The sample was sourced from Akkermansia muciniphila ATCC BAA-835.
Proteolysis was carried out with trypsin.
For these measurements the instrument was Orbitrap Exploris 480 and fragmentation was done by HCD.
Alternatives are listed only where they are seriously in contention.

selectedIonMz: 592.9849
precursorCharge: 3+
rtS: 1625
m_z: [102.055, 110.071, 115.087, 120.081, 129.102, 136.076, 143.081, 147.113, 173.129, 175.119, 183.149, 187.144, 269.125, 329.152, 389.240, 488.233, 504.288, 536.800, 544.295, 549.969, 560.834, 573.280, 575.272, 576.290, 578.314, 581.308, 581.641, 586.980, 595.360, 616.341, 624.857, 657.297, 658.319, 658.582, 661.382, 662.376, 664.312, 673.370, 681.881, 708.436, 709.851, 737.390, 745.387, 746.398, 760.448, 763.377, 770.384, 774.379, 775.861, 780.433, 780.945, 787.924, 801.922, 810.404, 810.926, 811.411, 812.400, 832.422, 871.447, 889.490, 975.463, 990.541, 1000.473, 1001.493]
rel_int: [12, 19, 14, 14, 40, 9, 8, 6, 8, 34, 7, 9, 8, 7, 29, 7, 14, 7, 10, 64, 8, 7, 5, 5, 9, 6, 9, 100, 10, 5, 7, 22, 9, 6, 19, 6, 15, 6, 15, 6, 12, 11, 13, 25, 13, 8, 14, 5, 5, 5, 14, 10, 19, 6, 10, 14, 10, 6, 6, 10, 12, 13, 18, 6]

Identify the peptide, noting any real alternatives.
ERENQLTEVYRALR (high)

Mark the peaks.
175.119 [y1], 389.240 [y6^2], 504.288 [y8^2], 560.834 [y9^2], 624.857 [y10^2], 681.881 [y11^2], 746.398 [y12^2], 549.969 [y13^3], 657.297 [b5], 329.152 [b5^2], 770.384 [b6], 1000.473 [b8], 709.851 [b11^2], 745.387 [b12^2], 801.922 [b13^2], 661.382 [y5-NH3], 760.448 [y6-NH3], 889.490 [y7-NH3], 990.541 [y8-NH3], 616.341 [y10-NH3^2], 673.370 [y11-NH3^2], 737.390 [y12-H2O^2], 269.125 [b2-NH3], 102.055 [a1], 586.980 [precursor-H2O^3], 136.076 [imm(Y)]